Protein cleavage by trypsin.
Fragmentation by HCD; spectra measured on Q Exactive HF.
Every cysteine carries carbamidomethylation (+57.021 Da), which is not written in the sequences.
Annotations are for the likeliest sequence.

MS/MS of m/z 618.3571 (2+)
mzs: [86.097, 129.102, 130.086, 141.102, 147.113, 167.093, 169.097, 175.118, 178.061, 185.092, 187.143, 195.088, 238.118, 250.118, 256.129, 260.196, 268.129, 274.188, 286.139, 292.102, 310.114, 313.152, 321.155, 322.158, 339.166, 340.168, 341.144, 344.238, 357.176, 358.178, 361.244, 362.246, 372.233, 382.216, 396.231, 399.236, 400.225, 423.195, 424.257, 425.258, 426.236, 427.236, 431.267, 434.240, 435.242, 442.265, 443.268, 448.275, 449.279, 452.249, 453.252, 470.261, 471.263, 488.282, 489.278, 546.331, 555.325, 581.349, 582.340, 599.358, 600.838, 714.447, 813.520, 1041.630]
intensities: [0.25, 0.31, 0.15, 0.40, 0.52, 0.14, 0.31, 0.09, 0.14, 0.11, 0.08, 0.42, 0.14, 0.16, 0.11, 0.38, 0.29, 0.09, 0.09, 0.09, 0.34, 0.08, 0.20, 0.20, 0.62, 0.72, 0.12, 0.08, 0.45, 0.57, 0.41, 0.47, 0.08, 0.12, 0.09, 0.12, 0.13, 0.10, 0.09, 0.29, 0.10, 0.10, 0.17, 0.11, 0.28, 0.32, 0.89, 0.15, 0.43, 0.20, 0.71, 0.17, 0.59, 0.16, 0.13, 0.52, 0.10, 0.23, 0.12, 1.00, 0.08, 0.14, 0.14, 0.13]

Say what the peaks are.
- y1+, 147.113
- y2+, 260.196
- y5+, 488.282
- y7+, 714.447
- y8+, 813.520
- y10+, 1041.630
- b2+, 195.088
- b3+, 310.114
- b4+, 423.195
- y1-H2O+, 129.102
- y1-NH3+, 130.086
- b3-H2O+, 292.102
- a2+, 167.093
- imm. L/I, 86.097

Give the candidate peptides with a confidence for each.
* GHDIVLIGNGLK	very strong

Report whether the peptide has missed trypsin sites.
Missed sites: 0.